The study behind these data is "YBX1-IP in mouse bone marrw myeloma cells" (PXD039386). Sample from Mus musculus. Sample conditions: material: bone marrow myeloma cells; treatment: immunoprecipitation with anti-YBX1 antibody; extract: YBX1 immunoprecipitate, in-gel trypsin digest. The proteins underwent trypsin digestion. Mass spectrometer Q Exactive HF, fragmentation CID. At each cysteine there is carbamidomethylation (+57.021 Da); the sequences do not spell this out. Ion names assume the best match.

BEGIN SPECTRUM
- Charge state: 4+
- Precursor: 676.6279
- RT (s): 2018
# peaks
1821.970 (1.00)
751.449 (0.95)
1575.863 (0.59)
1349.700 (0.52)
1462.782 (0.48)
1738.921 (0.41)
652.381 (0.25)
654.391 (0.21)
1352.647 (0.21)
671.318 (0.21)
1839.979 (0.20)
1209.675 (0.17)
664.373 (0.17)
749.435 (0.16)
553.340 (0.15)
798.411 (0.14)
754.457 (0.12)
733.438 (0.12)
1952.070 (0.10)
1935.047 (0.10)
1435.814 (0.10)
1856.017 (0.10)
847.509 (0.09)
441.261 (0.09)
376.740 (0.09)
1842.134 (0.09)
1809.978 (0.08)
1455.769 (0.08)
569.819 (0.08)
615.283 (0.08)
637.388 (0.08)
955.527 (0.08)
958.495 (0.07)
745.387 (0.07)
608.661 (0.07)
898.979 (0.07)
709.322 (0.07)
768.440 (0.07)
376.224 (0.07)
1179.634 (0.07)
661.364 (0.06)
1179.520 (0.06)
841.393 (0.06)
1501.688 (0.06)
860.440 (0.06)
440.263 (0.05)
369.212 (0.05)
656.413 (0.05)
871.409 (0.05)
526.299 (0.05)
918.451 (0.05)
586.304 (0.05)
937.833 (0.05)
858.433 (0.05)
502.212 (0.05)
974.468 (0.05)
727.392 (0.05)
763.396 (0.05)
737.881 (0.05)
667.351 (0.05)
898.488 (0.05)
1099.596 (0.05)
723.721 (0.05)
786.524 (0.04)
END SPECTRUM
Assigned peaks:
  440.263 y4
  553.340 y5 +L
  654.391 y6 +T
  751.449 y7 +P
  376.224 y7(2+)
  1856.017 y16
  652.381 b6
  749.435 b7 +P
  1349.700 b12
  1462.782 b13 +I
  1575.863 b14 +L
  1738.921 b15 +Y
  1839.979 b16 +T
  733.438 y7-H2O
  847.509 y8-NH3
  1821.970 b16-H2O
  1935.047 b17-H2O
  369.212 internal-PTLG
Putative peptide: LGRPLDPVSYNHILYTLPTLGVHK
Confidence: firm
Mods: none | Monoisotopic mass: 2702.4908 Da | Error: -3.1 ppm | Intensity explained: 60% | Backbone bonds with an ion: 12 of 23 | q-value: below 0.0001 | Taxon: Mus musculus | Order not shown by the fragments: L1-D6, S9-H12, G21-K24